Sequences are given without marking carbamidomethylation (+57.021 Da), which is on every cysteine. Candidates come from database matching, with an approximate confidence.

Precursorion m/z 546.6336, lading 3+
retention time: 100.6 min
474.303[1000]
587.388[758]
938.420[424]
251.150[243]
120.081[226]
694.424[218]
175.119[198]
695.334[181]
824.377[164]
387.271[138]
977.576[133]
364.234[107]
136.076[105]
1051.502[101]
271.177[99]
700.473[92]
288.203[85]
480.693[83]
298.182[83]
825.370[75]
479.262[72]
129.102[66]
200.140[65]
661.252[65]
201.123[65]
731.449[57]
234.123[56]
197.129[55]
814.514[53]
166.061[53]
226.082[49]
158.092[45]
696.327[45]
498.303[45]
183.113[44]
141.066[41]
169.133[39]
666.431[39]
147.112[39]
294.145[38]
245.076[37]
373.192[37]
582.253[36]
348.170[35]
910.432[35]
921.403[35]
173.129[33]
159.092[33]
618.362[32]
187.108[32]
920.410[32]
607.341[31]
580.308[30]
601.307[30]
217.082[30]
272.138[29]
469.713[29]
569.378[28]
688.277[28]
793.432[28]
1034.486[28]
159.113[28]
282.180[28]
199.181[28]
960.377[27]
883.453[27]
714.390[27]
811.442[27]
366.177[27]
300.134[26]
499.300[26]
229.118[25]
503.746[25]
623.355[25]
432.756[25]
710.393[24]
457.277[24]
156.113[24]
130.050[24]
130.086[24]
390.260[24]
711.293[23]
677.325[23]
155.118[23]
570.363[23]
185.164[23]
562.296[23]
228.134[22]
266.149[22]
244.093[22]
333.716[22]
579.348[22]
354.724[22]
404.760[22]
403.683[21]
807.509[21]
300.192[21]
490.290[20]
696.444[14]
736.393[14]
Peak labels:
  474.303 y4
  587.388 y5
  938.420 b8
  251.150 b2
  175.119 y1
  695.334 b6
  824.377 b7
  387.271 y3
  364.234 b3
  1051.502 b9
  271.177 y2-NH3
  700.473 y6
  288.203 y2
  479.262 b4
  200.140 int. NL-CO
  201.123 int. LS
  814.514 y7
  226.082 int. EN-H2O
  158.092 y1-NH3
  183.113 int. LS-H2O
  245.076 int. DE
  348.170 b6++
  910.432 a8
  921.403 b8-NH3
  173.129 int. LS-CO
  187.108 int. SV
  920.410 b8-H2O
  580.308 b5
  217.082 int. DT
  469.713 b8++
  569.378 y5-H2O
  1034.486 b9-NH3
  159.113 int. SV-CO
  282.180 int. LSV-H2O
  366.177 int. HLD
  229.118 int. LD
  457.277 y4-NH3
  677.325 b6-H2O
  570.363 y5-NH3
  562.296 b5-H2O
  228.134 int. NL
  244.093 int. EN
  403.683 b7-H2O++
  300.192 int. LSV
Likeliest peptide: IHLDTDENLLSVIR [very strong]
Modified residues: none | Explained intensity: 65% | Bonds covered: 12 of 13 | Protein match: JmjC domain-containing protein (NEMVEDRAFT_v1g242274, A7S1Y1) | Location: 212-225 | Species: Nematostella vectensis | Observed mass: 1636.879 Da | Residues the ladder does not order: I1-H2

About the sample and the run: This one is from Nematostella vectensis. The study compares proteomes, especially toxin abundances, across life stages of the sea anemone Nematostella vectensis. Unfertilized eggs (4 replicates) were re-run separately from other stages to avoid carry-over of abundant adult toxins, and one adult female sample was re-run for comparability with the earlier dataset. The protein sample was treated with trypsin for digestion. These are HCD spectra acquired on Q Exactive.